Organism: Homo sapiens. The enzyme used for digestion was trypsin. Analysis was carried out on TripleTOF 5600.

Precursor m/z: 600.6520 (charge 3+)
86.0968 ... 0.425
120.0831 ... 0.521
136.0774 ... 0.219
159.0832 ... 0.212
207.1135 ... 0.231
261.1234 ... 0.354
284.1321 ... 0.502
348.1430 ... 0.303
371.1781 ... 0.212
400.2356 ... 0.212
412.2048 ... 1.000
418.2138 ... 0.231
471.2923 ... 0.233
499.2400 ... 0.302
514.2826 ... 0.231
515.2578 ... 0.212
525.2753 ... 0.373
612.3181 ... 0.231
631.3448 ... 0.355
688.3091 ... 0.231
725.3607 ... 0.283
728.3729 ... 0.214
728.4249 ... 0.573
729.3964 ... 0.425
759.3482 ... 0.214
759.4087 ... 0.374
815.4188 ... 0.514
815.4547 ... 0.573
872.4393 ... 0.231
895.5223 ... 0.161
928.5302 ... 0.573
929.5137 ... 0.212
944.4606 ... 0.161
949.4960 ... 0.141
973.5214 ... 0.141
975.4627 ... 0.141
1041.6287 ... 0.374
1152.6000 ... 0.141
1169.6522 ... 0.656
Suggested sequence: [+42.0106]-AFSPWQILSPVQWAK [highly likely]
Modified residues: acetylation on the N-terminus
Calculated monoisotopic mass: 1798.9406 Da
Intensity explained: 37%
Protein match: Transforming acidic coiled-coil-containing protein 1 (TACC1, O75410)
Fragment ions: 1169.6522: y10; 815.4547: y7; 928.5302: y8; 120.0831: F immonium; 86.0968: L/I immonium; 1041.6287: y9; 631.3448: y5; 261.1234: b2; 514.2826: y4-H2O; 872.4393: b7; 759.3482: b6; 515.2578: y4-NH3